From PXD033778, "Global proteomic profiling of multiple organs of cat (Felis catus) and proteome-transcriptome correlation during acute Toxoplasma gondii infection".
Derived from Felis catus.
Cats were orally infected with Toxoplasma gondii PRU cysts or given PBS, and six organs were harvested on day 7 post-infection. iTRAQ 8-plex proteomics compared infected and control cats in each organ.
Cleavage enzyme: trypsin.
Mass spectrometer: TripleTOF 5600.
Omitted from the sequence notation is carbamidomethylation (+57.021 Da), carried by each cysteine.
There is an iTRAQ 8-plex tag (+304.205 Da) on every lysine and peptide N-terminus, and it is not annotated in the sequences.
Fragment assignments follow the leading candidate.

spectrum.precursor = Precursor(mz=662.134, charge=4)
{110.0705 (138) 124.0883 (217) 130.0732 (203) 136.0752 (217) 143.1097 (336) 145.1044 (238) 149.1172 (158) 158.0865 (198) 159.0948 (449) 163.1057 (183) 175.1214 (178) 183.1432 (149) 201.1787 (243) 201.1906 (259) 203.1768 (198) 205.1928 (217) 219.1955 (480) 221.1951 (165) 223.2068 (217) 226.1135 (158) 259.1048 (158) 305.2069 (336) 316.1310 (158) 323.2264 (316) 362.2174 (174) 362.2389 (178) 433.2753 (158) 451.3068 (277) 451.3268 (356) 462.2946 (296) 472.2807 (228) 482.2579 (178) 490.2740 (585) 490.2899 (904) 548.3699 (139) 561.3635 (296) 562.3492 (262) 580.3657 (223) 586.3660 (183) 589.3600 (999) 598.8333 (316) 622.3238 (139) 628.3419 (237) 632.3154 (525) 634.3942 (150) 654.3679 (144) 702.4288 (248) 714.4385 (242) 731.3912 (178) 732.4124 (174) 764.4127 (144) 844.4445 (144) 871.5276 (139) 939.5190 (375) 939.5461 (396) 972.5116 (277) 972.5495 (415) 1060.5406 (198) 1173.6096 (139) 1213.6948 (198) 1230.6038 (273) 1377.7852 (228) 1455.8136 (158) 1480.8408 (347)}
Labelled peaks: 175.1214 = y1, 472.2807 = y4, 632.3154 = y5, 731.3912 = y6, 972.5116 = y8, 1230.6038 = y10, 972.5495 = y14++, 362.2389 = b1, 490.2899 = b2, 589.3600 = b3, 130.0732 = y2-NH3++, 462.2946 = a2, 561.3635 = a3
ID: GQVLPALKEEQLVCPVTR (99%)
Modified residues: only the fixed ones | Calculated mass: 2644.5196 Da | Intensity explained: 29% | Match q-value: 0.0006 | Source protein: Carboxypeptidase N subunit 2 (CPN2, A0ABI7ZCT4) | Measured neutral mass: 2644.507 Da | Residues the ladder does not order: P5-K8, Q11-L12, P15-T17